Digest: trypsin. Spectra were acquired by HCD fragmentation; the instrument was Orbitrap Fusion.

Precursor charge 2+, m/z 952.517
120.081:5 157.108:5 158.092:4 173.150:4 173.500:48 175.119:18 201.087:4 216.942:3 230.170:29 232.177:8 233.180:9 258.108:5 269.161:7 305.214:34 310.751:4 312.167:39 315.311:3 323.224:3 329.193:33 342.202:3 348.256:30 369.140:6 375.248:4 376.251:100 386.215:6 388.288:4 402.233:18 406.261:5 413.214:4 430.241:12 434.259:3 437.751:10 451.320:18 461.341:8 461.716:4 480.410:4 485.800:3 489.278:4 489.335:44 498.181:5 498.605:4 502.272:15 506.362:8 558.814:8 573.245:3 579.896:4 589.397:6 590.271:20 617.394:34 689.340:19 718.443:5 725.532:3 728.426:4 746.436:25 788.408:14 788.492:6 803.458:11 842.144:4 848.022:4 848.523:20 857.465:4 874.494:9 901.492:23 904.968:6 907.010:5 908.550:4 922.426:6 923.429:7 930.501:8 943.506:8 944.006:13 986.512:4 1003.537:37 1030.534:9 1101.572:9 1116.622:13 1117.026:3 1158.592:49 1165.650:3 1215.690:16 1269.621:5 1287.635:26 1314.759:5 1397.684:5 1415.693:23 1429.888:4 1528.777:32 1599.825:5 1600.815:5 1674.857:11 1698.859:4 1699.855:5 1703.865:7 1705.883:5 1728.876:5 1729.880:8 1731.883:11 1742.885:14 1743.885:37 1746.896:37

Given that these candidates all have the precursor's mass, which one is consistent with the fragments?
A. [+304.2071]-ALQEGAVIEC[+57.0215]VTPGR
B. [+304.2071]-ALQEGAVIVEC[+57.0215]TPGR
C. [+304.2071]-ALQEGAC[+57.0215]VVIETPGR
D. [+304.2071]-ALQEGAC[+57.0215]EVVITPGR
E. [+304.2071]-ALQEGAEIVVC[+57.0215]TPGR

The answer is E, [+304.2071]-ALQEGAEIVVC[+57.0215]TPGR. The matched b and y ions number 18 for A, 18 for B, 17 for C, 16 for D and 23 for E.

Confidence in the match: 0.99
Ions assigned:
* 157.108 = y1-H2O
* 158.092 = y1-NH3
* 175.119 = y1
* 201.087 = int AE
* 258.108 = int QE
* 305.214 = whole tag
* 312.167 = y3-NH3
* 329.193 = y3
* 342.202 = int EIV
* 348.256 = a1
* 376.251 = b1
* 413.214 = y4-NH3
* 430.241 = y4
* 461.341 = a2
* 489.335 = b2
* 573.245 = y5-NH3
* 589.397 = a3
* 590.271 = y5
* 617.394 = b3
* 689.340 = y6
* 718.443 = a4
* 728.426 = b4-H2O
* 746.436 = b4
* 788.408 = y7
* 803.458 = b5
* 857.465 = b6-NH3
* 874.494 = b6
* 901.492 = y8
* 943.506 = precursor-H2O++
* 944.006 = precursor-NH3++
* 986.512 = b7-NH3
* 1003.537 = b7
* 1030.534 = y9
* 1101.572 = y10
* 1116.622 = b8
* 1158.592 = y11
* 1215.690 = b9
* 1269.621 = y12-H2O
* 1287.635 = y12
* 1314.759 = b10
* 1397.684 = y13-H2O
* 1415.693 = y13
* 1528.777 = y14